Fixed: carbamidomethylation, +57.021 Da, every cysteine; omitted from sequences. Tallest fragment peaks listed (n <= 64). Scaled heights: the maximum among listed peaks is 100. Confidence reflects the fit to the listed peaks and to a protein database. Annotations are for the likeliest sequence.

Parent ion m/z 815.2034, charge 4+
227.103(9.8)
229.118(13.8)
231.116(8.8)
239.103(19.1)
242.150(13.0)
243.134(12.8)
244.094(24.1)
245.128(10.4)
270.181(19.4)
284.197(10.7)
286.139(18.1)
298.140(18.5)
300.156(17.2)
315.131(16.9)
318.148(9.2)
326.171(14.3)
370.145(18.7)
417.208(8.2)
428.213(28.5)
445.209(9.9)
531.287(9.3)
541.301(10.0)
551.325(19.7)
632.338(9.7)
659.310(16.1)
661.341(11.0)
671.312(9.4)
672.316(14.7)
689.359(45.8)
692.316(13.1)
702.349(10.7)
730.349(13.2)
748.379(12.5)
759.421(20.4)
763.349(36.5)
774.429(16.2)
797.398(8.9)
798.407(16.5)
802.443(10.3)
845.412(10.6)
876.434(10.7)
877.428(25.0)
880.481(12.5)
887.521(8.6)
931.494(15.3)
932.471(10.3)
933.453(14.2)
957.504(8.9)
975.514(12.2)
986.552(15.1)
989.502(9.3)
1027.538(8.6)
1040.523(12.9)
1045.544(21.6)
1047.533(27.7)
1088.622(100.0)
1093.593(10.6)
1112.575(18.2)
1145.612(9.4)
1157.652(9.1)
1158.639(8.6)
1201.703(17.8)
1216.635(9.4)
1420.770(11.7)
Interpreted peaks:
- 689.36: y7
- 774.43: b8
- 931.49: y9
- 661.34: b7
- 802.44: y8
- 632.34: y6
- 531.29: y5
- 1157.65: y11
- 887.52: b9
- 1027.54: y10-NH3
- 1158.64: b12
Sequences that fit:
#1 VHGPAQAILVGDALFALANEILLELGTVEAGR: 90%
Chemical formula: C147H241N39O44
Cleavages seen: 10 of 31
Measured neutral mass: 3256.784 Da

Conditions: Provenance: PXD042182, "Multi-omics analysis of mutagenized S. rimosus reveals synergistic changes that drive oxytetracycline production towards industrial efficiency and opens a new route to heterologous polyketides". The origin of the sample is Streptomyces rimosus subsp. rimosus. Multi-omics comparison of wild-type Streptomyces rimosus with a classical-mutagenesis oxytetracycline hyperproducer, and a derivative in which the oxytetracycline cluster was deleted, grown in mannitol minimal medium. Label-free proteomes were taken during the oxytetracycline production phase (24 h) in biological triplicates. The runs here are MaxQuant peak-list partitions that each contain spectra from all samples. Recorded for this sample: material: cells. Peptides were generated by digestion with trypsin. Mass spectrometer: Q Exactive HF. Peaks come from MaxQuant's processed lists, in which most multiply charged fragments are given as 1+.